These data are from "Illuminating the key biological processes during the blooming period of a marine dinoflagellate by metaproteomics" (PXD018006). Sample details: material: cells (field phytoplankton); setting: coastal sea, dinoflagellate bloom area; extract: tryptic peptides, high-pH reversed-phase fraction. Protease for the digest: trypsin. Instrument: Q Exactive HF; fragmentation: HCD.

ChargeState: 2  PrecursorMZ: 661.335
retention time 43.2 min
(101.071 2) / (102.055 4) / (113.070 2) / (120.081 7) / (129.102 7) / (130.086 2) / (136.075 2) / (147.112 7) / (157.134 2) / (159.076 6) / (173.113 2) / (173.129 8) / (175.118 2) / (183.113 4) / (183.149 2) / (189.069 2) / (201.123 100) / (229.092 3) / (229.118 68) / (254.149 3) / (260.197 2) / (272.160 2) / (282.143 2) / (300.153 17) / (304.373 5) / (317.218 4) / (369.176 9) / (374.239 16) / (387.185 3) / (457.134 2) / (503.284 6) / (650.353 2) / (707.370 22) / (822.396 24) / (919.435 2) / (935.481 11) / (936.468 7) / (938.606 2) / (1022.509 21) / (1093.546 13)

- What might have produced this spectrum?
  DLASLDGFEGGLK (prob. 99%)

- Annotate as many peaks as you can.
  a2 201.123
b2 229.118
y8 822.396
y7 707.370
y10 1022.509
b3 300.153
y4 374.239
y11 1093.546
y9 935.481
b4-H2O 369.176
y1 147.112
Imm-F 120.081
y1-H2O 129.102
y5 503.284
int AS 159.076
Imm-E 102.055
y3 317.218
b4 387.185
y6 650.353
y2 260.197
y1-NH3 130.086
b3-H2O 282.143
a3 272.160

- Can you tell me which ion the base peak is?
  The ion observed at m/z 201.123 is a2. It represents the first 2 residues (DL), charge 1+, minus CO.

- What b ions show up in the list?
  b2, b3 and b4.

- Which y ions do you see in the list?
  y1, y2, y3, y4, y5, y6, y7, y8, y9, y10 and y11.